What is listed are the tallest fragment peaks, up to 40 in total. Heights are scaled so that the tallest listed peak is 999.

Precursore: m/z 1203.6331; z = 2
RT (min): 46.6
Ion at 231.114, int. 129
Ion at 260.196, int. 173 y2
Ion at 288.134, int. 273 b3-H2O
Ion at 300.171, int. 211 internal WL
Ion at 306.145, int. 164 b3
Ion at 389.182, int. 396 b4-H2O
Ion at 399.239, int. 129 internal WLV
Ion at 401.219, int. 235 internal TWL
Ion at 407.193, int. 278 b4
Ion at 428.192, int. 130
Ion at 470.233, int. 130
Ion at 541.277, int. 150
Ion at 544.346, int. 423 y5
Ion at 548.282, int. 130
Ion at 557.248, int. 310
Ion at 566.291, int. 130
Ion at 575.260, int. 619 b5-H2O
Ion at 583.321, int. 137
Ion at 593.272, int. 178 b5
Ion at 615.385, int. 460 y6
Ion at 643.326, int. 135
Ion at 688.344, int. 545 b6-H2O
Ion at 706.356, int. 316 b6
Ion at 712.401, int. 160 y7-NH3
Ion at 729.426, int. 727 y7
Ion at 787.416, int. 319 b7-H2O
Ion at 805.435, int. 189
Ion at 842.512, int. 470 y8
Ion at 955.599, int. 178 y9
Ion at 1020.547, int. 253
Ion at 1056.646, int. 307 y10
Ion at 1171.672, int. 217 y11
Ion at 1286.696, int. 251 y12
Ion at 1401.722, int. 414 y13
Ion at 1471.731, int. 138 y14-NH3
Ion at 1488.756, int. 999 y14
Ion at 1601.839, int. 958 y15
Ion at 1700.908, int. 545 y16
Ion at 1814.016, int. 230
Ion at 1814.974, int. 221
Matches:
1. SAFTWLVLSDDDTLLNAGNLLK [99%]
Mods: none
Formula: C109H172N26O35
Theoretical neutral mass: 2405.2478 Da
Precursor error: +1.6 ppm
Bonds covered: 16 of 21
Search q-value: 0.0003
Protein: Fringe-like glycosyltransferase domain-containing protein (M513_05571, A0A085M8V9)
Observed mass: 2405.252 Da
Stretches of unproven order: S1-F3, G18-L20, L21-K22

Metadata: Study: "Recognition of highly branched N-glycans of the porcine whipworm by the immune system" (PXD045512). Sample species: Trichuris suis. The study characterises N-glycans of the porcine whipworm Trichuris suis and tests their recognition by lectins, C-reactive protein and infected pig sera using a natural glycan microarray. The deposited LC-MS/MS run is a proteomic identification of a selected SDS-PAGE gel band from worm material. The protein sample was treated with trypsin for digestion. The instrument in this experiment was Q Exactive.